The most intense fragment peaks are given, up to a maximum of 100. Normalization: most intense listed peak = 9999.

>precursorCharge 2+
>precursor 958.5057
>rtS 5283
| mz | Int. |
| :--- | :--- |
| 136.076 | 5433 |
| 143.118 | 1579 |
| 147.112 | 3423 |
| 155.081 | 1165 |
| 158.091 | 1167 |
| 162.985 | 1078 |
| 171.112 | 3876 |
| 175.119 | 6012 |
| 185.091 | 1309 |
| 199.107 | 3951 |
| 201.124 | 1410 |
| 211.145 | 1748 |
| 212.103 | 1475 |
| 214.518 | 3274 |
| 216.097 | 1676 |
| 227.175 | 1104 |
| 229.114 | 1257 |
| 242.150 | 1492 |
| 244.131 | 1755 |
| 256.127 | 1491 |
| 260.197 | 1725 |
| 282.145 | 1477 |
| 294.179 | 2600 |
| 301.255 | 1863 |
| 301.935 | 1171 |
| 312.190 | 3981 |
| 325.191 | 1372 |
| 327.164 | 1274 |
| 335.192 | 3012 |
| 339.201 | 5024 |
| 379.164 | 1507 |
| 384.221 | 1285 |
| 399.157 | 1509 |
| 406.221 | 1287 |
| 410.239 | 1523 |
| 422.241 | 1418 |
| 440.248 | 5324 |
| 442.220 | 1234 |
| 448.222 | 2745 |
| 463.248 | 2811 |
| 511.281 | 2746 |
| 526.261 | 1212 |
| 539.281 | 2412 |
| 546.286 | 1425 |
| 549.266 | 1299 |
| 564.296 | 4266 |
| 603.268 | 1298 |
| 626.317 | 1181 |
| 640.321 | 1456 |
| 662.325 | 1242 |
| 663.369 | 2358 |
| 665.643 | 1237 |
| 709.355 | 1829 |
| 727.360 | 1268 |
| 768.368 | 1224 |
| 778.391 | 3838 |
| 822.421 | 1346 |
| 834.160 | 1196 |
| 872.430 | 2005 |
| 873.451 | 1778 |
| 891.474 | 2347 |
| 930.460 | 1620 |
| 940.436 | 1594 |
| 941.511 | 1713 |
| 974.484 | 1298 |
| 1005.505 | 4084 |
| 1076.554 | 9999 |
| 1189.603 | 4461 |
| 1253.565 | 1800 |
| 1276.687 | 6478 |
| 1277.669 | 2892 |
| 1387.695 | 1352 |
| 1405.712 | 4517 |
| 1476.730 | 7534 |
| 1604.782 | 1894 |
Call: TPLQAESIANIDVTGASTK
Reliability: 99%
Formula: C81H138N22O31; Monoisotopic mass: 1914.9898 Da; Backbone bonds with an ion: 15 of 18; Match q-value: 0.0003; Measured neutral mass: 1914.997 Da; Stretches of unproven order: T1-P2, G15-A16, S17-T18
What each peak is:
147.112,y1+
335.192,y3+
463.248,y5+
564.296,y6+
663.369,y7+
778.391,y8+
891.474,y9+
1005.505,y10+
1076.554,y11+
1405.712,y14+
1476.730,y15+
199.107,b2+
312.190,b3+
440.248,b4+
511.281,b5+
640.321,b6+
727.360,b7+
546.286,y6-H2O+
1387.695,y14-H2O+
294.179,b3-H2O+
422.241,b4-H2O+
709.355,b7-H2O+
822.421,b8-H2O+
171.112,a2+
201.124,int. SI
211.145,int. PL
216.097,int. GAS
242.150,int. LQ
339.201,int. PLQ
410.239,int. PLQA
539.281,int. PLQAE

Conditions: Recorded for this sample: method: Q Exactive HF. The digestion used trypsin. Fragmentation type: HCD.